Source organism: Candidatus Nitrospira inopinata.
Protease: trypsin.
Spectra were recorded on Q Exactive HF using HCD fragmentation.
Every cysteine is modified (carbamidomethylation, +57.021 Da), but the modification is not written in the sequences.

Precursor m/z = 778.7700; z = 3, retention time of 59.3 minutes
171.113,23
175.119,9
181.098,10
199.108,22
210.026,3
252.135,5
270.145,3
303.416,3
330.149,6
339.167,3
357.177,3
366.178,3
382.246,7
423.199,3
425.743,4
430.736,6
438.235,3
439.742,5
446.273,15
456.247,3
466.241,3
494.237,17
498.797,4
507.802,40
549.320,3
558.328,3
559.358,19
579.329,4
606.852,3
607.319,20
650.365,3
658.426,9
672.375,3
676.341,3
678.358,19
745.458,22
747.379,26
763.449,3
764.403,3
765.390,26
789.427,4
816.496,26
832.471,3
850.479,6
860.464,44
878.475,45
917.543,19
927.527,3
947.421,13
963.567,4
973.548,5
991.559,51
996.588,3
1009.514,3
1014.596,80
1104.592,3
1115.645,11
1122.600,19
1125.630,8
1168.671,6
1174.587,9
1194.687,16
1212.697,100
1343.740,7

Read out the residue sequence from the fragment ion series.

The precursor is at m/z 778.7700, its charge is 3+, and its neutral mass is 2333.288 Da.

y series (read from the C-terminus; start 19.018, water plus a proton):
y1 175.119: +156.101 = R
y ion 446.273: +271.154 = residues not identified by this step
y ion 559.358: +113.085 = L/I
y ion 658.426: +99.068 = V
y ion 745.458: +87.032 = S
y ion 816.496: +71.038 = A
y ion 917.543: +101.047 = T
y ion 1014.596: +97.053 = P
y ion 1115.645: +101.049 = T
y ion 1212.697: +97.052 = P
y ion 1343.740: +131.043 = M
Gap between the last y ion and the whole peptide (MH+): 990.56 = residues not identified by this step

Reading the b ions from the N-terminus, with a proton (1.007) as the start:
b ion 366.178: +365.171 = residues not identified by this step
b ion 423.199: +57.021 = G
b ion 494.237: +71.038 = A
b ion 607.319: +113.082 = L/I
b ion 678.358: +71.039 = A
b ion 765.390: +87.032 = S
b ion 878.475: +113.085 = L/I
b ion 991.559: +113.084 = L/I
b ion 1122.600: +131.041 = M

From these steps alone: <gap 365.171>GALASLLMPTPTASVL<gap 271.154>R. L is written for L/I.

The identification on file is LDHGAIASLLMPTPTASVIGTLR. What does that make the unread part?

365.171 Da is LDH, whose residues add up to 365.170.
271.154 Da is GTL, whose residues add up to 271.153.
Whole peptide: calculated 2333.278 Da, measured 2333.288.

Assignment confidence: very high, 99%
Identified fragments: [(171.11, "int IG"), (175.12, "y1"), (181.10, "int PT-H2O"), (199.11, "int PT"), (252.14, "int PTA-H2O"), (270.15, "int PTA"), (330.15, "int MPT"), (357.18, "int PTAS"), (366.18, "b3"), (423.20, "b4"), (430.74, "b9-H2O++"), (439.74, "b9++"), (446.27, "y4"), (456.25, "int PTASV"), (466.24, "a5"), (494.24, "b5"), (498.80, "y10-H2O++"), (507.80, "y10++"), (549.32, "y11-H2O++"), (558.33, "y11++"), (559.36, "y5"), (579.33, "a6"), (606.85, "y12++"), (607.32, "b6"), (650.37, "a7"), (658.43, "y6"), (672.38, "y13++"), (678.36, "b7"), (745.46, "y7"), (747.38, "b8-H2O"), (765.39, "b8"), (816.50, "y8"), (850.48, "a9"), (860.46, "b9-H2O"), (878.48, "b9"), (917.54, "y9"), (963.57, "a10"), (973.55, "b10-H2O"), (991.56, "b10"), (996.59, "y10-H2O"), (1014.60, "y10"), (1104.59, "b11-H2O"), (1115.65, "y11"), (1122.60, "b11"), (1194.69, "y12-H2O"), (1212.70, "y12"), (1343.74, "y13")]